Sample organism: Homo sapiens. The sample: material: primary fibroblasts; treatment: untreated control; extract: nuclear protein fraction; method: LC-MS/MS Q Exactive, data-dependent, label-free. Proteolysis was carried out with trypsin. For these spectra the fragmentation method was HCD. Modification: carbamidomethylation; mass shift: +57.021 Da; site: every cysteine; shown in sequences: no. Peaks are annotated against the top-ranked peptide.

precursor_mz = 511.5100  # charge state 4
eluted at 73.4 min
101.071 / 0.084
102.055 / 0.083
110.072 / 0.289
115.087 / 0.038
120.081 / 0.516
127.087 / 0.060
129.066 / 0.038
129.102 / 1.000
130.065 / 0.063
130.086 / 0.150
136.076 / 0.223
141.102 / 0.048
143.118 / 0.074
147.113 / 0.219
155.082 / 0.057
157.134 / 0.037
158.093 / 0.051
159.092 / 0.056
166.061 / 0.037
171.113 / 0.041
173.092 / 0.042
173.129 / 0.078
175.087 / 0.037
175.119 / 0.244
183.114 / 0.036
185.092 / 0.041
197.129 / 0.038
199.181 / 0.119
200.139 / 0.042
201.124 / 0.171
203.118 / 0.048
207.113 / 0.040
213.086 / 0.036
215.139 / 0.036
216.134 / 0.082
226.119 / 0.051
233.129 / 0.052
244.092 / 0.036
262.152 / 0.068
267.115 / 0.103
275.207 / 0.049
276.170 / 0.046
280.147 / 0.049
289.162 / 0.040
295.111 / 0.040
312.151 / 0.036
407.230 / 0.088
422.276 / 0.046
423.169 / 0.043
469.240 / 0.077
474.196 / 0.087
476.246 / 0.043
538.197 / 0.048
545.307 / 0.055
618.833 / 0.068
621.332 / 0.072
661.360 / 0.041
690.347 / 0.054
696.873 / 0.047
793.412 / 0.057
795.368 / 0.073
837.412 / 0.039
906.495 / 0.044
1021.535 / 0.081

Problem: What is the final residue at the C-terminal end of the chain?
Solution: Lysine, i.e. K.

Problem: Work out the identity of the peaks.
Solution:
ion	m/z
immonium Q	101.07
immonium E	102.06
immonium F	120.08
y1-H2O	129.10
y1-NH3	130.09
y1	147.11
a2	267.12
y2	275.21
b2	295.11
y3	422.28
b3	423.17
b4-CH4SO	474.20
b4	538.20
y10^2	618.83
y5-H2O	661.36
y12^2	696.87
y6	793.41
y7	906.50
y8	1021.54

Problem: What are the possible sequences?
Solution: M[+15.9949]FQDIGVSKDLNEQFKK
How sure: 99%

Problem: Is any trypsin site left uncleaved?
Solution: Yes, 2; the enzyme did not cut after K9 and K16.